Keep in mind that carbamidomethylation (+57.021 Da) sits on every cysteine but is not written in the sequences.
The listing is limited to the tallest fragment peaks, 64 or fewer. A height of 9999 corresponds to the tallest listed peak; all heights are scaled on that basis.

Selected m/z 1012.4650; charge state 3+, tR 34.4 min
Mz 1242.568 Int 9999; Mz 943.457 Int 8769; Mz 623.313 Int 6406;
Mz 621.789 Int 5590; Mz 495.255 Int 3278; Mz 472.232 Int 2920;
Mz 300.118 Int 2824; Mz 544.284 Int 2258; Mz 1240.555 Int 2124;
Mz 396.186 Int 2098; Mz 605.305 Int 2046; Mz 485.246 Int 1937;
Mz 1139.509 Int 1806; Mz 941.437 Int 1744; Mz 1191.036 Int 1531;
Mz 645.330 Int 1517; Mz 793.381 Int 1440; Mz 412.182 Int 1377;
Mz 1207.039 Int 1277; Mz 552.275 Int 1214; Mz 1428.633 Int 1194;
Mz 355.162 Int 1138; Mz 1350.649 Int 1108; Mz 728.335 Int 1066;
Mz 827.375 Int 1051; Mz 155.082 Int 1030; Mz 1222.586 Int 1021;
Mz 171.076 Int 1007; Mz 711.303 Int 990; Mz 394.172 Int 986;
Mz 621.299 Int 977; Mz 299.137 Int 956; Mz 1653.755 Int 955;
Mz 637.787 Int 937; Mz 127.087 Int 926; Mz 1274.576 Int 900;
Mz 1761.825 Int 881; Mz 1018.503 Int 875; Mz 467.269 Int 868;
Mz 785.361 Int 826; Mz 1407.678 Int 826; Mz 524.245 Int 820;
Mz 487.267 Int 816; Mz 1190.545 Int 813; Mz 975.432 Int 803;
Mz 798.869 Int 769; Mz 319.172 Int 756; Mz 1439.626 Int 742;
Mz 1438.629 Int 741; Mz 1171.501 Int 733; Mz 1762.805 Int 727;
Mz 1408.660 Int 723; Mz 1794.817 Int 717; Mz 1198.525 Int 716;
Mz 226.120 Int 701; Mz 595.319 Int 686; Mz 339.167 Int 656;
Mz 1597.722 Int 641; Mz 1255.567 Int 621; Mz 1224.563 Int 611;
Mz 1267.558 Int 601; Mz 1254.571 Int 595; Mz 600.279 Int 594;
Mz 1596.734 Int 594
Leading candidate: no confident match

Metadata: The sample derives from Rattus norvegicus. The sample: material: decellularized polycaprolactone fiber reinforced biotube. The peptides result from digestion with trypsin. Spectra were acquired by HCD fragmentation; the instrument was Orbitrap Fusion.